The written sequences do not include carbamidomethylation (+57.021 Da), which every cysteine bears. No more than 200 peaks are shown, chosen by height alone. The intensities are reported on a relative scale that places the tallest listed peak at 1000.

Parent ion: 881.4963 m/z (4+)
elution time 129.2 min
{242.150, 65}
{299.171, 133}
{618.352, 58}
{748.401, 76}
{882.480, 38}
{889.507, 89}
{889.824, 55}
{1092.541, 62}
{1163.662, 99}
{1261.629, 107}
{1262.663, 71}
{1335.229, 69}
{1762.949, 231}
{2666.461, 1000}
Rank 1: IQGIGAGFIPGNLDLKLIDKVVGITNEEAISTAR (prob. 60%) / other (prob. 40%)
Observed mass: 3521.956 Da
Assigned peaks:
242.150 → b(2)
299.171 → b(3)
618.352 → y(6)
889.507 → y(25)^3
1261.629 → y(12)
2666.461 → y(25)

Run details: Sample species: Salmonella enterica subsp. enterica serovar Typhimurium str. 14028S. Conditions of this sample: strain: 14028s (NCTC 12023); genotype: wild type; material: whole cell lysate; treatment: growth temperature 20 °C; medium: LB medium. Protease for the digest: trypsin. What were the spectra measured on? Q Exactive.